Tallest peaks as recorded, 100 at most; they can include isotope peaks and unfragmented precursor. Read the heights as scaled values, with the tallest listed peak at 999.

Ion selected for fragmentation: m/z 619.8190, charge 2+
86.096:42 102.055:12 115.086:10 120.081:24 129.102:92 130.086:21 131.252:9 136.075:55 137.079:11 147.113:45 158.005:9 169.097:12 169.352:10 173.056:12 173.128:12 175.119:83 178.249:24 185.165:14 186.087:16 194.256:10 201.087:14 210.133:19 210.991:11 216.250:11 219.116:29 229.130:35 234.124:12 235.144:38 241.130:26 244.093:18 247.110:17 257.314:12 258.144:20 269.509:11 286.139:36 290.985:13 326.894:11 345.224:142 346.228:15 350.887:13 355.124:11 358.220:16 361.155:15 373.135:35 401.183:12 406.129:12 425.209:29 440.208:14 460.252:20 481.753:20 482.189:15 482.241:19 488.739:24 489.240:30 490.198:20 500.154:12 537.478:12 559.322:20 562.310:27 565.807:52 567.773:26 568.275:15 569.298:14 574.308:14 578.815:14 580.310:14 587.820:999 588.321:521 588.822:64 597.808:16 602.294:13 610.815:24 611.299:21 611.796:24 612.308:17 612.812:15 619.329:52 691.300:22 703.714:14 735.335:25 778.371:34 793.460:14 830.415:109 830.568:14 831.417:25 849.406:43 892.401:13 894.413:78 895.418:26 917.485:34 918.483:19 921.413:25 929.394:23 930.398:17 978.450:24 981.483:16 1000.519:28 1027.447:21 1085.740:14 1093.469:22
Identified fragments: y1 +R (175.119), y3 +VA (345.224), y4 +D (460.252), y5 +V (559.322), y8 +QM(ox)F (981.483), y9^2+ +R (569.298), b7 (894.413), y2-NH3 (229.130), y8-CH4SO (917.485), y8-H2O^2+ (482.241), b2-NH3 (241.130), b7-CH4SO (830.415), b9-CH4SO (1000.519), a3 (358.220), p-CH4SO^2+ (587.820), p-H2O^2+ (610.815), p-NH3^2+ (611.299), F immonium (120.081), y3 M+1 (346.228), p-CH4SO^2+ M+1 (588.321), p-CH4SO^2+ M+2 (588.822), p-NH3^2+ M+1 (611.796), b7-CH4SO M+1 (831.417), b7 M+1 (895.418), y8-CH4SO M+1 (918.483)
Leading candidate: TRQM(ox)FVDVAR (near certain)
Chemical formula: C52H87N17O16S; Calculated monoisotopic mass: 1237.6237 Da; Error: -0.2 ppm; Observed mass: 1237.623 Da

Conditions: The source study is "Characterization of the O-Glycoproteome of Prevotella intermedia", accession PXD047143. The sample comes from Prevotella intermedia ATCC 25611 = DSM 20706. Conditions of this sample: strain: ATCC 25611. Digestion was done with trypsin. Instrument = Orbitrap Fusion Lumos.